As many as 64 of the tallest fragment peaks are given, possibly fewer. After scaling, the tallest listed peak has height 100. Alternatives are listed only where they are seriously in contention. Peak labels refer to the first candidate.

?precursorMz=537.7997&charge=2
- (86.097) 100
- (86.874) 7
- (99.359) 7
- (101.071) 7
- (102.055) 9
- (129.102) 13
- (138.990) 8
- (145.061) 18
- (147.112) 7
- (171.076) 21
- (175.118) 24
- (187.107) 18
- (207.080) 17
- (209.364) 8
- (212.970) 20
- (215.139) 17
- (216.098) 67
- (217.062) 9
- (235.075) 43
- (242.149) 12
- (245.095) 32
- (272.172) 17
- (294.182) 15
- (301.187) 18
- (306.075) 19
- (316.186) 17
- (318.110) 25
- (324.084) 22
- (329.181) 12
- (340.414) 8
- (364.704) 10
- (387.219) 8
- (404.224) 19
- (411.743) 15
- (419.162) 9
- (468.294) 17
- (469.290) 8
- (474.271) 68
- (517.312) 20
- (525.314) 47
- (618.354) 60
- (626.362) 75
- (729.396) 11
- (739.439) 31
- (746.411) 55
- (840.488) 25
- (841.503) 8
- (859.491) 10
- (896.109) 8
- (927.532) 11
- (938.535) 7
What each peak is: 175.12 (y1), 404.22 (y3), 517.31 (y4), 618.35 (y5), 746.41 (y6), 859.49 (y7), 145.06 (b2), 216.10 (b3), 329.18 (b4), 364.70 (y6-H2O²⁺), 301.19 (a4), 242.15 (internal-GAI), 316.19 (internal-TIT), 86.10 (Imm-L/I), 101.07 (Imm-Q)
Proposed sequence: SGAIQTITQR
Certainty: confident
Modifications: none | Elemental formula: C44H79N15O16 | Calculated monoisotopic mass: 1073.5829 Da | Error: +1.8 ppm | Intensity explained: 39% | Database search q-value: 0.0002 | From protein: Small ribosomal subunit protein uS5m (MRPS5, Q2KID9) | Protein positions: 151-160 | Species: Bos taurus | Neutral mass: 1073.585 Da | Order taken from the database: S1-G2, T8-Q9
Likely co-fragmented peptide: M[+15.9949]STITGPVPR (2+), giving 235.08 (b2), 272.17 (y2), 468.29 (y4), 525.31 (y5), 626.36 (y6), 739.44 (y7), 840.49 (y8)

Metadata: Species sampled: Bos taurus. The sample: strain: German Holstein; material: kidney cortex and medulla; medium: total mixed ration, 15% crude protein. The protein sample was treated with trypsin for digestion. The instrument was Q Exactive HF.